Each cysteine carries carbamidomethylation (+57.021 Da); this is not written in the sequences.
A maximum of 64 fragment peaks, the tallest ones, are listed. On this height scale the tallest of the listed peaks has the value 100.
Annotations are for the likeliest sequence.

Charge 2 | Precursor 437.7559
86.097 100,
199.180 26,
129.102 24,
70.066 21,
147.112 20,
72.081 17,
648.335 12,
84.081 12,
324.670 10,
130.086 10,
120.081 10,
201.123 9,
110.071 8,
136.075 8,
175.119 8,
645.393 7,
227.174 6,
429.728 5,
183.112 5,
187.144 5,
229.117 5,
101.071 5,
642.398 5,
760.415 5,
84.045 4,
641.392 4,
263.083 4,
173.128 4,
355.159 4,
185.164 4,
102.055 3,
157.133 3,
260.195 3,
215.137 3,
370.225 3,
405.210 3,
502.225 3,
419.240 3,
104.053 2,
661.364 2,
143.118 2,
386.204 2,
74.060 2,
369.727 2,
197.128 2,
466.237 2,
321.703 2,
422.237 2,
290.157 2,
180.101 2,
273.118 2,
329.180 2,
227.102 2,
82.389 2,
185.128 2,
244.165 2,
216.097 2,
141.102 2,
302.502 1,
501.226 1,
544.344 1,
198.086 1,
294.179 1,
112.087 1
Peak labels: 147.112 -> y1 +K; 294.179 -> y2 +F; 422.237 -> y3 +Q; 648.335 -> y5 +PE; 324.670 -> y5++; 227.174 -> b2 +II; 129.102 -> y1-H2O; 130.086 -> y1-NH3; 405.210 -> y3-NH3; 199.180 -> a2; 227.102 -> int(PE); 355.159 -> int(PEQ); 502.225 -> int(PEQF); 70.066 -> immonium P; 84.045 -> immonium E-H2O; 84.081 -> immonium K-NH3; 86.097 -> immonium L/I; 101.071 -> immonium Q; 102.055 -> immonium E; 120.081 -> immonium F
Sequence: IIPEQFK
Probability: 0.90
Runners-up: n/a
Chemical formula: C42H67N9O11; Monoisotopic mass: 873.4960 Da; Mass error: +1.4 ppm; Intensity explained: 64%; Bond coverage: 4 of 6; Order taken from the database: P3-E4

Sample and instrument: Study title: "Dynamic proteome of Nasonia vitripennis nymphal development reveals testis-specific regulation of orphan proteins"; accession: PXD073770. Organism(s): Nasonia vitripennis. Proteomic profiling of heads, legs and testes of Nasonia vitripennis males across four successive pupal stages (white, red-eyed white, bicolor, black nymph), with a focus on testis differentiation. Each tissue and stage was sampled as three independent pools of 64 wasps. Proteolytic enzyme: trypsin. MS/MS acquired on Q Exactive HF.